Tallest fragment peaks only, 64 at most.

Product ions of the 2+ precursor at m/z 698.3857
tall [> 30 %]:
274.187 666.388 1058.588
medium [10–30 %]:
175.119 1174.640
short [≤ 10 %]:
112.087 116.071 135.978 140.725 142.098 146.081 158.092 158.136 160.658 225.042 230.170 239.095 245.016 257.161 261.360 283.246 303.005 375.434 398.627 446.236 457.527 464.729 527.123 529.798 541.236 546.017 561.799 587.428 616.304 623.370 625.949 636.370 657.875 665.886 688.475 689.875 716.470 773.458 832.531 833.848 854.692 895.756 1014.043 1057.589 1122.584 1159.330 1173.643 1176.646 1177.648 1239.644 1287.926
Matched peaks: y1 175.119, y2 274.187, y4 446.236, b1 587.428, b2 716.470, b6 1122.584, b6^2 561.799, y1-17 158.092, y2-17 257.161, y6-64 616.304, b6-64 1058.588, a2 688.475, precursor-64^2 666.388, precursor-17^2 689.875, imm. R-17 112.087, intact tag 230.170
Best hit: [TMT6plex]-K[TMT6plex]EM[Oxidation]SGDVR
Estimated confidence: 99%
Other candidates: n/a
Chemical formula: C52[13C]8H104N14[15N]2O19S
Share of listed intensity explained: 68%
Protein: Annexin (ANXA6, F6W787)
Protein positions: 574-581
Observed mass: 1394.757 Da
Residues whose order the peaks leave open: M3-S4, G5-D6

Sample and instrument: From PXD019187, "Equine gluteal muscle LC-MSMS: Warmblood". The sample was sourced from Equus caballus. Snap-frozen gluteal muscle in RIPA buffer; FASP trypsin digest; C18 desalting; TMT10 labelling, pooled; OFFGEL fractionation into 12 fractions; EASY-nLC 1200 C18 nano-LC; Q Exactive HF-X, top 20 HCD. The sample: strain: Warmblood; material: gluteus medius muscle; mixed groups: myofibrillar myopathy and control horses in one TMT10 set; extract: RIPA buffer protein extract, tryptic peptides. Enzyme used for proteolysis: trypsin.